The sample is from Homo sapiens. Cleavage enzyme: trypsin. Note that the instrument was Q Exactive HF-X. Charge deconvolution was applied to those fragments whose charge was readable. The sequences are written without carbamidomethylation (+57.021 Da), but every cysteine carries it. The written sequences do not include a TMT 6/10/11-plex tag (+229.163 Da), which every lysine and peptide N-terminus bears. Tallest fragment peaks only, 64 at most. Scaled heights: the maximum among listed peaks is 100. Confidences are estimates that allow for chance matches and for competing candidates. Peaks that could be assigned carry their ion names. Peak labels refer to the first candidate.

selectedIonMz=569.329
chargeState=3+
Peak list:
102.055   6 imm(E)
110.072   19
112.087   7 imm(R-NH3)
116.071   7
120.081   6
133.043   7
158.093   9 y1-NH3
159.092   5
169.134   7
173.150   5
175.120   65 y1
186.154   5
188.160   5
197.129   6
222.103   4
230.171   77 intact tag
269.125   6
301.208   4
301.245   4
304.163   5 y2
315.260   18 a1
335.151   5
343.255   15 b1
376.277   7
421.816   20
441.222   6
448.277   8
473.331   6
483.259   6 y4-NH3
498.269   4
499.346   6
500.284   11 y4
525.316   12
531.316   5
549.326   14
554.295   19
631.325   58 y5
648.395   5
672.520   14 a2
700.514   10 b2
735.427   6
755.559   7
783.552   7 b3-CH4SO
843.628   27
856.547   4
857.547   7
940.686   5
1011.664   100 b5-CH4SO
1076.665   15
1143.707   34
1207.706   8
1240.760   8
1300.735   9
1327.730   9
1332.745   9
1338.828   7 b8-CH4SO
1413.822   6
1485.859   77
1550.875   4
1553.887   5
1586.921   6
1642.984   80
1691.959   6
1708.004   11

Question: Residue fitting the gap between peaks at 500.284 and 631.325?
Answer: The peaks are 131.041 apart, matching methionine (M) with residue mass 131.040.

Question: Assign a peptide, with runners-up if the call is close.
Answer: IKM(ox)IDMPVER
Posterior probability: 98%